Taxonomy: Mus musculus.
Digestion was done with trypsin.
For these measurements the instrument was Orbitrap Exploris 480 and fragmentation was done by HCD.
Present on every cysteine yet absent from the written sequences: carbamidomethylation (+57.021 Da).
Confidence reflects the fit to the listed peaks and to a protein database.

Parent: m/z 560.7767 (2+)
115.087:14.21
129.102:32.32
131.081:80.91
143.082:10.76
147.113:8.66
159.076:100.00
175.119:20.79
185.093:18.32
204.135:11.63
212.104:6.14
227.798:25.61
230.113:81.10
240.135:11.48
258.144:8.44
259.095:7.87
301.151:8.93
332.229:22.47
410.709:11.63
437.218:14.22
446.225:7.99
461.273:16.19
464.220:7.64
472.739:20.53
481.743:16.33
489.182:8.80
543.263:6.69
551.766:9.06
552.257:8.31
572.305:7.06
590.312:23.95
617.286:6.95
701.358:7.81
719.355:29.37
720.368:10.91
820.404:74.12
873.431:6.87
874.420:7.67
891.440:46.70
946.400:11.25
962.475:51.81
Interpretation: SAAATEEEKGK (confident)
Formula: C45H77N13O20
Bond coverage: 9 of 10
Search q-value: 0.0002
Source protein: ATP-dependent RNA helicase DHX29 (Dhx29, Q6PGC1)
Residues: 345-355
Protein's organism: Mus musculus
Observed mass: 1119.539 Da
Residues whose order the peaks leave open: S1-A2
Labelled peaks:
internal AA-CO: 115.087
y1-H2O: 129.102
a2: 131.081
internal AA: 143.082
y1: 147.113
b2: 159.076
y2: 204.135
b3-H2O: 212.104
b3: 230.113
internal EK-H2O: 240.135
internal EK: 258.144
internal EE: 259.095
b4: 301.151
y3: 332.229
y7(2+): 410.709
y8-H2O(2+): 437.218
y8(2+): 446.225
y4: 461.273
y9-H2O(2+): 472.739
y9(2+): 481.743
internal TEEE: 489.182
prec-H2O(2+): 551.766
y5-H2O: 572.305
y5: 590.312
y6: 719.355
y7: 820.404
y8-H2O: 873.431
y8-NH3: 874.420
y8: 891.440
y9: 962.475